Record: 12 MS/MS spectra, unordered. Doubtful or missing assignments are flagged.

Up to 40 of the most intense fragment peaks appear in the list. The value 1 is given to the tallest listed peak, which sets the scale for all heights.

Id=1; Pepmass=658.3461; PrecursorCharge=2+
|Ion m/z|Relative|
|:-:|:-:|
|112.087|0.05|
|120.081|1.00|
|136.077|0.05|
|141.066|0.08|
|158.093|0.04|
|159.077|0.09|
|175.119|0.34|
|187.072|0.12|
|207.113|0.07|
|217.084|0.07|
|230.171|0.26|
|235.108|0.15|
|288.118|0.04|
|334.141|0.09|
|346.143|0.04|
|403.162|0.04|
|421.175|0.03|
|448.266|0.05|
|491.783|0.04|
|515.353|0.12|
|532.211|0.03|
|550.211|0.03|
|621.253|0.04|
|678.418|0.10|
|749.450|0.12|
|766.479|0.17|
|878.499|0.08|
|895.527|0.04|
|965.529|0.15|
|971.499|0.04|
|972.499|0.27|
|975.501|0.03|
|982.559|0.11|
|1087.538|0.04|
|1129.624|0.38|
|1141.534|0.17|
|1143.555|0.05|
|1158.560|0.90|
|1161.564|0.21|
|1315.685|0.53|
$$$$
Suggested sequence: ADFSEAYK[TMT6plex]R
Probability correct: 0.99
Could also be: none found
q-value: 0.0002
Protein: 2',3'-cyclic-nucleotide 3'-phosphodiesterase (Cnp, P16330)
Marked peaks: 112.087 = imm R-NH3; 120.081 = imm F; 136.077 = imm Y; 158.093 = y(1)-NH3; 159.077 = a(2); 175.119 = y(1); 187.072 = b(2); 207.113 = int(FS-CO); 217.084 = int(SE); 230.171 = cleaved tag; 235.108 = int(FS); 288.118 = int(SEA); 334.141 = b(3); 403.162 = b(4)-H2O; 421.175 = b(4); 448.266 = y(5)(2+); 491.783 = y(6)(2+); 515.353 = y(2)-NH3; 532.211 = b(5)-H2O; 550.211 = b(5); 621.253 = b(6); 678.418 = y(3)-NH3; 749.450 = y(4)-NH3; 766.479 = y(4); 878.499 = y(5)-NH3; 895.527 = y(5); 965.529 = y(6)-NH3; 982.559 = y(6); 1129.624 = y(7); 1315.685 = prec

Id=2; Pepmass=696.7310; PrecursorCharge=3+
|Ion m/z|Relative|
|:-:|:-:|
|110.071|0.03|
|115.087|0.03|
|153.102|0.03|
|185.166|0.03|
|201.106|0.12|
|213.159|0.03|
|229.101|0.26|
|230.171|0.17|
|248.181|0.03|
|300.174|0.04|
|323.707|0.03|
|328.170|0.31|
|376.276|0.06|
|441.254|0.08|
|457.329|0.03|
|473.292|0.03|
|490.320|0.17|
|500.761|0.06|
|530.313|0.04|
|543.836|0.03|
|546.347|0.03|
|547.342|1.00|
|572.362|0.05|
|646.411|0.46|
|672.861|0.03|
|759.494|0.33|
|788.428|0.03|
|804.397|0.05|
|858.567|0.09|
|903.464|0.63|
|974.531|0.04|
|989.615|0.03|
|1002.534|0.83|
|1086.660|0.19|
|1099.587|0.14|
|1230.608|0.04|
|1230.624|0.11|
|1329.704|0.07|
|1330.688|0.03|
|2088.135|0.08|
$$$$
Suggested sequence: VK[TMT6plex]DSEDVPMVLVGNK[TMT6plex]
Probability correct: 0.99
Could also be: none found
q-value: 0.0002
Protein: GTPase KRas (Kras, P32883)
Marked peaks: 185.166 = int(VL-CO); 201.106 = int(PM-CO); 213.159 = int(VL); 229.101 = int(PM); 230.171 = cleaved tag; 323.707 = y(4)(2+); 328.170 = int(VPM); 376.276 = y(1); 441.254 = int(PMVL); 457.329 = b(2); 473.292 = y(2)-NH3; 490.320 = y(2); 530.313 = y(3)-NH3; 543.836 = y(8)(2+); 547.342 = y(3); 572.362 = b(3); 646.411 = y(4); 759.494 = y(5); 788.428 = b(5); 858.567 = y(6); 903.464 = b(6); 989.615 = y(7); 1002.534 = b(7); 1086.660 = y(8); 1099.587 = b(8); 1230.624 = b(9); 1329.704 = b(10)

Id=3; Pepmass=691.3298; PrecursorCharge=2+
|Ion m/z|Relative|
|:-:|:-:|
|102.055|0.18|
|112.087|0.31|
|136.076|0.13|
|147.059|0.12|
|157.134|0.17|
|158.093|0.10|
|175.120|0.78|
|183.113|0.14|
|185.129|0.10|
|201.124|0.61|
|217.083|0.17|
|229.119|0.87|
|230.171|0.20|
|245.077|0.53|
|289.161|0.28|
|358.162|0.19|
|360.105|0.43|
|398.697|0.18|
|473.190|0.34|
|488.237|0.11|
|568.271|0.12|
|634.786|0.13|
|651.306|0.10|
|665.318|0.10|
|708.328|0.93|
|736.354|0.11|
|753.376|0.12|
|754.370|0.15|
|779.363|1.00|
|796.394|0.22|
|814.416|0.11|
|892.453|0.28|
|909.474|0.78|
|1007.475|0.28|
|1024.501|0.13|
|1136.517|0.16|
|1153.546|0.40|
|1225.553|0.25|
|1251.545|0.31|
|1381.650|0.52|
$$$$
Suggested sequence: LDEDLAGYC[Propionamide]RR
Probability correct: 0.99
Could also be: none found
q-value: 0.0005
Protein: 2',3'-cyclic-nucleotide 3'-phosphodiesterase (Cnp, P16330)
Marked peaks: 102.055 = imm E; 112.087 = imm R-NH3; 136.076 = imm Y; 157.134 = int(LA-CO); 158.093 = y(1)-NH3; 175.120 = y(1); 185.129 = int(LA); 201.124 = a(2); 217.083 = int(DE-CO); 229.119 = b(2); 245.077 = int(DE); 358.162 = b(3); 360.105 = int(DED); 398.697 = y(6)(2+); 473.190 = b(4); 488.237 = y(3)-NH3; 634.786 = y(10)(2+); 651.306 = y(4)-NH3; 708.328 = y(5)-NH3; 779.363 = y(6)-NH3; 796.394 = y(6); 892.453 = y(7)-NH3; 909.474 = y(7); 1007.475 = y(8)-NH3; 1024.501 = y(8); 1136.517 = y(9)-NH3; 1153.546 = y(9); 1251.545 = y(10)-NH3; 1381.650 = prec

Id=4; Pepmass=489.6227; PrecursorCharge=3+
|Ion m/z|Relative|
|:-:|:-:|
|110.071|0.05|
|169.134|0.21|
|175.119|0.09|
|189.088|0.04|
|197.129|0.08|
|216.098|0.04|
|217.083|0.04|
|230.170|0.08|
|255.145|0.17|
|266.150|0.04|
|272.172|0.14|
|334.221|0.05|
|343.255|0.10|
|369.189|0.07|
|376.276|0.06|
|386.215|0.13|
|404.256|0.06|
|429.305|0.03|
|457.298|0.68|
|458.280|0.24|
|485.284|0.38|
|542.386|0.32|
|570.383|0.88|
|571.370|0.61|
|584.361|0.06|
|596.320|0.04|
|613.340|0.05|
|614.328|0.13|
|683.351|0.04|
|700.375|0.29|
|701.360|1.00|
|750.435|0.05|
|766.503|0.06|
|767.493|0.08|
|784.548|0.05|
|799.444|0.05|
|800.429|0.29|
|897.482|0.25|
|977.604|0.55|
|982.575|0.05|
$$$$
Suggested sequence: [TMT6plex]-LNIPVSQ[Deamidated]VNPR
Probability correct: 0.98
Could also be: none found
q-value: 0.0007
Marked peaks: 169.134 = int(PV-CO); 175.119 = y(1); 189.088 = int(SQ[Deamidated]-CO); 197.129 = int(PV); 217.083 = int(SQ[Deamidated]); 230.170 = cleaved tag; 255.145 = y(2)-NH3; 272.172 = y(2); 343.255 = b(1); 369.189 = y(3)-NH3; 386.215 = y(3); 429.305 = a(2); 457.298 = b(2); 485.284 = y(4); 542.386 = a(3); 570.383 = b(3); 614.328 = y(5); 683.351 = y(6)-H2O; 701.360 = y(6); 766.503 = b(5); 800.429 = y(7); 897.482 = y(8); 982.575 = b(7)

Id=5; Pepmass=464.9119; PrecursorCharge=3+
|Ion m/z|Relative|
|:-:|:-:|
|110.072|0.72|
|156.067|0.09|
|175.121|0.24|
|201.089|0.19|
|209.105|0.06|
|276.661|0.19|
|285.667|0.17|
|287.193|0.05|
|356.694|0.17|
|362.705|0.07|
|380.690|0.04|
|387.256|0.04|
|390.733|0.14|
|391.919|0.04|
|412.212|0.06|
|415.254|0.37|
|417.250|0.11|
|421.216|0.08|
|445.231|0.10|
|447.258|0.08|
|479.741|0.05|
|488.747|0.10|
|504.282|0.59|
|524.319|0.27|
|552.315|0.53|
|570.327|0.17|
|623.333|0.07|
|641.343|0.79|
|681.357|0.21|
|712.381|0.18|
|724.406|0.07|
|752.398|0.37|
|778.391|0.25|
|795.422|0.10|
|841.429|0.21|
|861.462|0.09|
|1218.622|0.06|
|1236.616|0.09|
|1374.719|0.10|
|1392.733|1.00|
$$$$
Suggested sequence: [TMT6plex]-GQHQ[Deamidated]AHSLER
Probability correct: 0.99
Could also be: none found
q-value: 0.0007
Protein: Myelin proteolipid protein (Plp1, P60202)
Marked peaks: 110.072 = imm H; 175.121 = y(1); 201.089 = int(Q[Deamidated]A); 209.105 = int(AH); 276.661 = b(3)(2+); 287.193 = b(1); 356.694 = y(6)(2+); 387.256 = a(2); 412.212 = y(7)-H2O(2+); 415.254 = b(2); 417.250 = y(3); 421.216 = y(7)(2+); 445.231 = b(6)(2+); 479.741 = b(7)-H2O(2+); 488.747 = b(7)(2+); 504.282 = y(4); 524.319 = a(3); 552.315 = b(3); 623.333 = y(5)-H2O; 641.343 = y(5); 681.357 = b(4); 712.381 = y(6); 724.406 = a(5); 752.398 = b(5); 841.429 = y(7); 1218.622 = b(9); 1392.733 = prec

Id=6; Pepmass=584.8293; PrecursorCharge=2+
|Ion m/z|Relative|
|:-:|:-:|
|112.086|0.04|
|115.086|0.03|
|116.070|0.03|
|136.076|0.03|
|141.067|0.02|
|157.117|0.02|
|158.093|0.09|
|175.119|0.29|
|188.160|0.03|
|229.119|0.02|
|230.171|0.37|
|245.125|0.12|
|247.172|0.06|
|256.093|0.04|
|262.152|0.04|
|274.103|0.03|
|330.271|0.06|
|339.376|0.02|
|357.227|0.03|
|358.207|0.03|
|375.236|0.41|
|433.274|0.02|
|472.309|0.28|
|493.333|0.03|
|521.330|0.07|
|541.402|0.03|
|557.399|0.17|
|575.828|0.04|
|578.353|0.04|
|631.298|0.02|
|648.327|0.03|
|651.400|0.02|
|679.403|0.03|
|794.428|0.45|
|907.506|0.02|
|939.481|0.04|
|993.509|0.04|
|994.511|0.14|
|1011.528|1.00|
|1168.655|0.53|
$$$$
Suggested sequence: [TMT6plex]-KYGTDLSR
Probability correct: 0.50
Could also be: K[TMT6plex]YGTDLSR (0.40)
Same sequence; the site is what is uncertain.
Protein: Sodium/potassium-transporting ATPase subunit alpha-1 (Atp1a1, Q8VDN2)
Marked peaks for the leading candidate: 112.086 = imm R-NH3; 136.076 = imm Y; 158.093 = y(1)-NH3; 175.119 = y(1); 230.171 = cleaved tag; 245.125 = y(2)-NH3; 256.093 = int(GTD-H2O); 262.152 = y(2); 274.103 = int(GTD); 330.271 = a(1); 357.227 = y(3)-H2O; 358.207 = y(3)-NH3; 375.236 = y(3); 493.333 = a(2); 521.330 = b(2); 575.828 = prec-H2O(2+); 578.353 = b(3); 631.298 = y(6)-NH3; 648.327 = y(6); 651.400 = a(4); 679.403 = b(4); 794.428 = b(5); 907.506 = b(6); 1168.655 = prec

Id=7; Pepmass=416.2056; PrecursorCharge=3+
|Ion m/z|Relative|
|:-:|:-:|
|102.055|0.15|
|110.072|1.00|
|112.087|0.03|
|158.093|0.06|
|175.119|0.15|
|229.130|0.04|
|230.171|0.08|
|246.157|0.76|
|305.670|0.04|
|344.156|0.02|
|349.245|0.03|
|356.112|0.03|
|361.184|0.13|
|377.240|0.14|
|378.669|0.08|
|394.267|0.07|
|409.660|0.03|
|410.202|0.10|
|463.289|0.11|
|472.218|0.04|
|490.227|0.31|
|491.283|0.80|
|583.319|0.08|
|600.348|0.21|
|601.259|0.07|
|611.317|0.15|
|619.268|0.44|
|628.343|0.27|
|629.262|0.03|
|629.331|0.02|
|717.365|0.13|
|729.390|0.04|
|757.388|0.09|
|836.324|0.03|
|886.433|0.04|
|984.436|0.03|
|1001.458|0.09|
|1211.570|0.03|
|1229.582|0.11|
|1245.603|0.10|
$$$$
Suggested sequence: [TMT6plex]-FNHEEN[Deamidated]AR
Probability correct: 0.99
Could also be: none found
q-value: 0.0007
Protein: Sprouty-related, EVH1 domain-containing protein 1 (Spred1, Q924S8)
Marked peaks: 102.055 = imm E; 110.072 = imm H; 112.087 = imm R-NH3; 158.093 = y(1)-NH3; 175.119 = y(1); 229.130 = y(2)-NH3; 230.171 = cleaved tag; 246.157 = y(2); 305.670 = b(3)-H2O(2+); 344.156 = y(3)-NH3; 349.245 = a(1); 361.184 = y(3); 377.240 = b(1); 378.669 = y(6)(2+); 410.202 = prec-H2O(3+); 463.289 = a(2); 472.218 = y(4)-H2O; 490.227 = y(4); 491.283 = b(2); 600.348 = a(3); 601.259 = y(5)-H2O; 611.317 = b(3)-NH3; 619.268 = y(5); 628.343 = b(3); 729.390 = a(4); 757.388 = b(4); 886.433 = b(5); 984.436 = b(6)-NH3; 1001.458 = b(6)

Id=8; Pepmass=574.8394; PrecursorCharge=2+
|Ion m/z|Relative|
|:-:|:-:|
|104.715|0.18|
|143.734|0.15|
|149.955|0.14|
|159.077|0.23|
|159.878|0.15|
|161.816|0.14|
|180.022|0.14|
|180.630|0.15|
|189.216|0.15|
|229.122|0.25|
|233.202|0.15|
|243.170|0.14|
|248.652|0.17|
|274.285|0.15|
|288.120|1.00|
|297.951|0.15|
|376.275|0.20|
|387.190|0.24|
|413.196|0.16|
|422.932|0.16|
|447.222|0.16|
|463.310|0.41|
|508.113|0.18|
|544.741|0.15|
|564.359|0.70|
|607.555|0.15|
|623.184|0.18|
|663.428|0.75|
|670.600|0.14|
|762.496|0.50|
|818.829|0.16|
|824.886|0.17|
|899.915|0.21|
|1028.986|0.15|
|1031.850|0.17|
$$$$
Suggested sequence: TGEVVVTSK[TMT6plex]
Probability correct: 0.99
Could also be: none found
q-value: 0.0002
Protein: SRC kinase signaling inhibitor 1 (Srcin1, Q9QWI6)
Marked peaks: 159.077 = b(2); 229.122 = int(EV); 288.120 = b(3); 376.275 = y(1); 387.190 = b(4); 463.310 = y(2); 564.359 = y(3); 663.428 = y(4); 762.496 = y(5)

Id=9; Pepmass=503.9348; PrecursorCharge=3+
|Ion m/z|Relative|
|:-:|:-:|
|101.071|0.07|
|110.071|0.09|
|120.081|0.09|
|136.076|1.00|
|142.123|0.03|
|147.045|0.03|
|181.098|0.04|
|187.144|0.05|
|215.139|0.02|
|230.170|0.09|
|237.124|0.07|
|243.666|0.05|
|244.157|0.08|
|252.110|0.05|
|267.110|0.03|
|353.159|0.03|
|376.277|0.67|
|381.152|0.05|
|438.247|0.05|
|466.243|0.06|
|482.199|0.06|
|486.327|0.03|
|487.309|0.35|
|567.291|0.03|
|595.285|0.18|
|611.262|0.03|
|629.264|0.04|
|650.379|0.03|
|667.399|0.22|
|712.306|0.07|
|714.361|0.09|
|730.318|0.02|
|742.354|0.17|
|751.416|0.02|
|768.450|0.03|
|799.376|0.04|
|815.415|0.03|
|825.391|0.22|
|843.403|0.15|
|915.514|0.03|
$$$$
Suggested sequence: LTNHEFTYQK[TMT6plex]
Probability correct: 0.99
Could also be: none found
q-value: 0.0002
Protein: Ras GTPase-activating protein 3 (Rasa3, Q60790)
Marked peaks: 101.071 = imm Q; 110.071 = imm H; 120.081 = imm F; 136.076 = imm Y; 187.144 = a(2); 215.139 = b(2); 230.170 = cleaved tag; 244.157 = y(2)-NH3(2+); 252.110 = int(NH); 267.110 = int(HE); 353.159 = int(TNH); 376.277 = y(1); 381.152 = int(NHE); 438.247 = a(4); 466.243 = b(4); 482.199 = int(TNHE); 486.327 = y(2)-H2O; 487.309 = y(2)-NH3; 567.291 = a(5); 595.285 = b(5); 650.379 = y(3)-NH3; 667.399 = y(3); 714.361 = a(6); 742.354 = b(6); 751.416 = y(4)-NH3; 768.450 = y(4); 825.391 = b(7)-H2O; 843.403 = b(7); 915.514 = y(5)

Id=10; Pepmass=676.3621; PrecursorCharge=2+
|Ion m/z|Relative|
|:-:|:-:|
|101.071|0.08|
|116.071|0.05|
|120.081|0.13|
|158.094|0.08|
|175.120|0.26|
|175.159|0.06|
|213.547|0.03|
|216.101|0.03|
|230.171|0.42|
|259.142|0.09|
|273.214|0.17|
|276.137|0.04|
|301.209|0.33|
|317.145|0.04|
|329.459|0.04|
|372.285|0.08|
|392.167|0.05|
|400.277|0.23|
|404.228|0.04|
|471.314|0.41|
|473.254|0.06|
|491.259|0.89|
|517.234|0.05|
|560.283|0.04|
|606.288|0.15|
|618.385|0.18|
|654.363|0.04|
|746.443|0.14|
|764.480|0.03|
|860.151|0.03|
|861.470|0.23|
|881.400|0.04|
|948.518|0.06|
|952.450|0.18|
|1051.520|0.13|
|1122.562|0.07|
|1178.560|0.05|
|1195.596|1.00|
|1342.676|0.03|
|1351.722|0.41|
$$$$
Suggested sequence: [TMT6plex]-AVAFQN[Deamidated]SQTR
Probability correct: 0.99
Could also be: none found
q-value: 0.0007
Protein: Cytochrome b-c1 complex subunit 2, mitochondrial (Uqcrc2, Q9DB77)
Marked peaks: 101.071 = imm Q; 120.081 = imm F; 158.094 = y(1)-NH3; 175.120 = y(1); 230.171 = cleaved tag; 259.142 = y(2)-NH3; 273.214 = a(1); 276.137 = int(FQ); 301.209 = b(1); 317.145 = int(SQT); 372.285 = a(2); 400.277 = b(2); 404.228 = y(3); 471.314 = b(3); 491.259 = y(4); 606.288 = y(5); 618.385 = b(4); 746.443 = b(5); 861.470 = b(6); 952.450 = y(8); 1051.520 = y(9); 1351.722 = prec

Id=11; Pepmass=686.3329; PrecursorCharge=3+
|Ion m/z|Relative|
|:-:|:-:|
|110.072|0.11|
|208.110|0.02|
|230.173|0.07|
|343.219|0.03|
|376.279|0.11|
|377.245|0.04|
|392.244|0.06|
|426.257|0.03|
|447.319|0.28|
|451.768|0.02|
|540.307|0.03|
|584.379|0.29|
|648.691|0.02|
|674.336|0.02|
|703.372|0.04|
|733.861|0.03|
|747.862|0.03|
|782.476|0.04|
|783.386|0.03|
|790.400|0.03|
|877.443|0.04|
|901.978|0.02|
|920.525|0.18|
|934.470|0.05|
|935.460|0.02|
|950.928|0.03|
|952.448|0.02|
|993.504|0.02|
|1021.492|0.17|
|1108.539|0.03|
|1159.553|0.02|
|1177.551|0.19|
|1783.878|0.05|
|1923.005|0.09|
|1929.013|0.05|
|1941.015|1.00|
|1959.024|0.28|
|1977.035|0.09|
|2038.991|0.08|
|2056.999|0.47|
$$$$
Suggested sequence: [TMT6plex]-FYYSSGSSS[Phospho]PTHAK[TMT6plex]
Probability correct: 0.98
Could also be: none found
Protein: Claudin-11 (Cldn11, Q60771)
Marked peaks: 110.072 = imm H; 230.173 = cleaved tag; 343.219 = y(4)(2+); 376.279 = y(1); 377.245 = b(1); 426.257 = y(6)-H3PO4(2+); 447.319 = y(2); 540.307 = b(2); 584.379 = y(3); 703.372 = b(3); 782.476 = y(5); 790.400 = b(4); 877.443 = b(5); 934.470 = b(6); 993.504 = a(7); 1021.492 = b(7); 1108.539 = b(8); 1177.551 = b(9)-H3PO4; 2056.999 = prec

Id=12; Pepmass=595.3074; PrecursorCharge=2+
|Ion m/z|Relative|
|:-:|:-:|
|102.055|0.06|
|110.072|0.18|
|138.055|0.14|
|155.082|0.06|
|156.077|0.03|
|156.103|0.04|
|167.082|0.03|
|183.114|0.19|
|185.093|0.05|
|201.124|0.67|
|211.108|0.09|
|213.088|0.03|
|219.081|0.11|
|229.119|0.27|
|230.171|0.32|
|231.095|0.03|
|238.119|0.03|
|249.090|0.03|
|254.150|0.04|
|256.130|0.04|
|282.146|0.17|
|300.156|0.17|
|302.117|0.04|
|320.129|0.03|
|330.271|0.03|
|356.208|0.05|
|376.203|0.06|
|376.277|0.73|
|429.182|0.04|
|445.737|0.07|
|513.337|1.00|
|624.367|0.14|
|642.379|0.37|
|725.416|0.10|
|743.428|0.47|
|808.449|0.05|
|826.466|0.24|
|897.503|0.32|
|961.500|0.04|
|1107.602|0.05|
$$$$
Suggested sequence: EVAM[Oxidation]TEHK[TMT6plex]
Probability correct: 0.99
Could also be: none found
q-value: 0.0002
Protein: Sodium/potassium-transporting ATPase subunit alpha-3 (Atp1a3, Q6PIC6)
Marked peaks: 102.055 = a(1); 110.072 = imm H; 201.124 = a(2); 211.108 = b(2)-H2O; 219.081 = int(AM[Oxidation]); 229.119 = b(2); 230.171 = cleaved tag; 249.090 = int(M[Oxidation]T); 282.146 = b(3)-H2O; 300.156 = b(3); 302.117 = int(AM[Oxidation]T-H2O); 320.129 = int(AM[Oxidation]T); 376.277 = y(1); 429.182 = b(4)-H2O; 445.737 = y(5)(2+); 513.337 = y(2); 624.367 = y(3)-H2O; 642.379 = y(3); 725.416 = y(4)-H2O; 743.428 = y(4); 826.466 = y(5)-CH4SO; 897.503 = y(6)-CH4SO; 961.500 = y(6)

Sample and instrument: The material is from Mus musculus. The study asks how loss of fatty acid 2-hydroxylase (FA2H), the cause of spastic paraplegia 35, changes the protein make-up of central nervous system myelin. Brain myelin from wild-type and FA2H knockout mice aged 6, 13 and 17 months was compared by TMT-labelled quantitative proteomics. The sample was digested using trypsin. The experiment used LTQ Orbitrap Velos as its mass spectrometer. Fragment peaks have been charge-reduced to 1+ wherever their charge could be determined.